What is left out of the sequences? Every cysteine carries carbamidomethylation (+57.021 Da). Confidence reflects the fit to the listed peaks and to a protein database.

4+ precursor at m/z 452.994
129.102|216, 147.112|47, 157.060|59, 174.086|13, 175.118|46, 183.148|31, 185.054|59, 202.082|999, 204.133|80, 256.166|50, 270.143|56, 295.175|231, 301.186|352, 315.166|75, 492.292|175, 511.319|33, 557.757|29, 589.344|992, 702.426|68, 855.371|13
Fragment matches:
  129.10 y1-H2O+
  147.11 y1+
  204.13 y2+
  256.17 y5++
  301.19 y3+
  511.32 y5+
  557.76 b9++
Likeliest peptide: MKPFIEHCALAPLPGK
Conf.: 90%
Formula: C83H133N21O20S2
Calculated monoisotopic mass: 1807.9477 Da
Intensity explained: 22%
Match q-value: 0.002
Protein: Glucans biosynthesis glucosyltransferase H (opgH, Q88D04)
Organism: Pseudomonas putida
Order not fixed by the main ion series: M1-A9, L10-A11, P12-L13
Probable second peptide in the scan: SNLPAVFR, 2+, precursor 452.26. Ions: y1+ 175.12, b2+ 202.08, b3+ 315.17, y4+ 492.29, y5+ 589.34, y6+ 702.43

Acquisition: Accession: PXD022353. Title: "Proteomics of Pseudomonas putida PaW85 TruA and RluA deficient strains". The biological source of the sample is Pseudomonas putida KT2440. Proteolytic enzyme: trypsin. Instrument of acquisition: LTQ Orbitrap XL.